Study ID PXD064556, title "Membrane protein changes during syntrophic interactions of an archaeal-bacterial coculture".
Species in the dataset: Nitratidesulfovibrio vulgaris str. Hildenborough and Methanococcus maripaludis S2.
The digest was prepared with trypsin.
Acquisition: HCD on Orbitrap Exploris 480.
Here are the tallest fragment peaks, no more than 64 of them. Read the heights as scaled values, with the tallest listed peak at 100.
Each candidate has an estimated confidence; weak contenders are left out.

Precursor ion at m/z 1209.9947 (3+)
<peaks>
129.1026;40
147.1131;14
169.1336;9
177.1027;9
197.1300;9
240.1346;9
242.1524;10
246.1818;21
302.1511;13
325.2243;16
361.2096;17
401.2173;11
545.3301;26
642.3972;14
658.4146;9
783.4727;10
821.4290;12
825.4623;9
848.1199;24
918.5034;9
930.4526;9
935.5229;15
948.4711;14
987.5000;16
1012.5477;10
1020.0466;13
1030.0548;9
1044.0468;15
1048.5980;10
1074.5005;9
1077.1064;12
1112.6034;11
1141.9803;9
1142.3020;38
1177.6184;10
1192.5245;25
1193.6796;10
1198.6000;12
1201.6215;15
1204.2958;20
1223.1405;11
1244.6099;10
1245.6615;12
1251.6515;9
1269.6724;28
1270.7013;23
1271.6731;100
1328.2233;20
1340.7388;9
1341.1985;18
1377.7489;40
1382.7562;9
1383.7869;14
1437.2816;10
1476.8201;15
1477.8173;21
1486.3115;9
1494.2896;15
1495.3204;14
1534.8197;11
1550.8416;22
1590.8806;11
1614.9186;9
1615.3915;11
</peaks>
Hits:
- GFPVKLDTNGTNPDLVEKLISNNLLNYIAIDVK 90%
Mods: none; Monoisotopic mass: 3626.9560 Da; Precursor mass error: +1.7 ppm; Matched intensity: 27%; Bonds covered: 12 of 32; Protein: Radical-activating enzyme (act, Q6LZP4); Residues: 121-153; Organism: Methanococcus maripaludis
Marked peaks: 147.1131 -> y1 +K; 246.1818 -> y2 +V; 361.2096 -> y3 +D; 545.3301 -> y5 +AI; 658.4146 -> y6 +I; 935.5229 -> y8 +NY; 1048.5980 -> y9 +L; 1476.8201 -> y13; 302.1511 -> b3 +GFP; 401.2173 -> b4 +V; 642.3972 -> b6 +KL; 1020.0466 -> b19++; 129.1026 -> y1-H2O; 918.5034 -> y8-NH3; 177.1027 -> a2; 325.2243 -> internal-PVK; 1477.8173 -> y13 iso1